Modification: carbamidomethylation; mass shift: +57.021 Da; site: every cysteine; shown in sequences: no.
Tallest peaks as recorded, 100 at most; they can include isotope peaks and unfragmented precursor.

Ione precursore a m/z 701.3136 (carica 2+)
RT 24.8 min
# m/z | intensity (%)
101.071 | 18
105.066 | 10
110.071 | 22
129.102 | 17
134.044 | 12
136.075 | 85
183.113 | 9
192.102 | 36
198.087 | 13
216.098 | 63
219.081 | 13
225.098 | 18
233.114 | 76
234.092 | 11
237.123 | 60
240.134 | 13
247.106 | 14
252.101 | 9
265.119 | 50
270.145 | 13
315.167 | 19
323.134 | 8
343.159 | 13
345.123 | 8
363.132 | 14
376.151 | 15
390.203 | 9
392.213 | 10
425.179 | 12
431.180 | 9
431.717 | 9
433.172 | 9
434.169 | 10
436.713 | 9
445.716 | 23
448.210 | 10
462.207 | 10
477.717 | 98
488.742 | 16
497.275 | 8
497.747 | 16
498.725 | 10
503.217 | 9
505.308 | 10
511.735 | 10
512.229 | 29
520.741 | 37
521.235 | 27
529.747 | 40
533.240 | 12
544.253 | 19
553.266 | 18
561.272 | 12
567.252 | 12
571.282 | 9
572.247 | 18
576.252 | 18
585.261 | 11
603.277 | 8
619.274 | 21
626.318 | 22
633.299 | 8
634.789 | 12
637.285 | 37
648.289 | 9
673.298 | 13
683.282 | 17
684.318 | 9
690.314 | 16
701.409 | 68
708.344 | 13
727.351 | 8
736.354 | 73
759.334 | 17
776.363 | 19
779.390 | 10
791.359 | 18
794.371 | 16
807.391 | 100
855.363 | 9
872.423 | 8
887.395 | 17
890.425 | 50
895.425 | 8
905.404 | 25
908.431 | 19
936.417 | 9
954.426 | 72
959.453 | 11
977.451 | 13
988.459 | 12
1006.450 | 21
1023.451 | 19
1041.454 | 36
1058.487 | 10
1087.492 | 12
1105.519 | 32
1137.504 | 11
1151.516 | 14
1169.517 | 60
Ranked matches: {"YTEKDVAM[Oxidation]SQVD": "99%"}
Modifications: oxidation on M8
Theoretical neutral mass: 1400.6130 Da
Precursor mass error: -0.2 ppm
Explained intensity: 56%
Precursor neutral mass: 1400.613 Da
Peaks accounted for: 134.044 [y1]; 233.114 [y2]; 448.210 [y4]; 1137.504 [y10]; 265.119 [b2]; 637.285 [b5]; 736.354 [b6]; 807.391 [b7]; 954.426 [b8]; 477.717 [b8++]; 1041.454 [b9]; 521.235 [b9++]; 1169.517 [b10]; 585.261 [b10++]; 343.159 [y3-H2O]; 431.180 [y4-NH3]; 247.106 [b2-H2O]; 376.151 [b3-H2O]; 619.274 [b5-H2O]; 890.425 [b8-CH4SO]; 936.417 [b8-H2O]; 1023.451 [b9-H2O]; 512.229 [b9-H2O++]; 1105.519 [b10-CH4SO]; 1151.516 [b10-H2O]; 576.252 [b10-H2O++]; 237.123 [a2]; 779.390 [a7]; 198.087 [int(SQ-H2O)]; 216.098 [int(SQ)]; 219.081 [int(AM[Oxidation])]; 315.167 [int(SQV)]; 345.123 [int(M[Oxidation]SQ-H2O)]; 363.132 [int(M[Oxidation]SQ)]; 434.169 [int(AM[Oxidation]SQ)]; 101.071 [Imm-Q]; 136.075 [Imm-Y]

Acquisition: Organism(s): Toxoplasma gondii ME49. Sample conditions: strain: ME49; extract: in-gel tryptic digest. Proteins were cut into peptides with trypsin. The experiment used Orbitrap Eclipse as its mass spectrometer.